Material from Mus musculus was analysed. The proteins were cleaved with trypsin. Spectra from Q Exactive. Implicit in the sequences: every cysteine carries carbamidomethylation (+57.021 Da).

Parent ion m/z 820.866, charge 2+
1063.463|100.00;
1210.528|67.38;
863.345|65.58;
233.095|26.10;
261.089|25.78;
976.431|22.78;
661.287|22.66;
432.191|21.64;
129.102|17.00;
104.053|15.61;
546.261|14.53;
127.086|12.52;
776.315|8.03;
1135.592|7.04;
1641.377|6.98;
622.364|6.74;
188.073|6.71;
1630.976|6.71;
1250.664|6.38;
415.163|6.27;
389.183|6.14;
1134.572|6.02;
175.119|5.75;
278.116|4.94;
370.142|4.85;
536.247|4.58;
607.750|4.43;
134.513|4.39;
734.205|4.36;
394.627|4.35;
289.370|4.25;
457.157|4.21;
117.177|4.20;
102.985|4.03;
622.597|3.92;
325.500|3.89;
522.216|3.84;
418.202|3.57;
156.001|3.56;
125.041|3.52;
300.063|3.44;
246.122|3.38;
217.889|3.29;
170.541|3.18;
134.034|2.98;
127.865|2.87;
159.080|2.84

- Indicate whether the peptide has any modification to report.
  Yes, namely acetylation on K3.

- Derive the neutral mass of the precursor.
  Neutral mass: 1639.717 Da; formula: (m/z − 1.00728) × 2.

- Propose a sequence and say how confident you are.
  MEK[Acetyl]FSLSDDQNER
Posterior probability: 0.99

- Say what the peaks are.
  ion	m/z
imm(M)	104.05
y1	175.12
a2	233.10
b2	261.09
y3	418.20
y4	546.26
y5	661.29
y6	776.32
y7	863.35
y8	976.43
y9	1063.46
y10	1210.53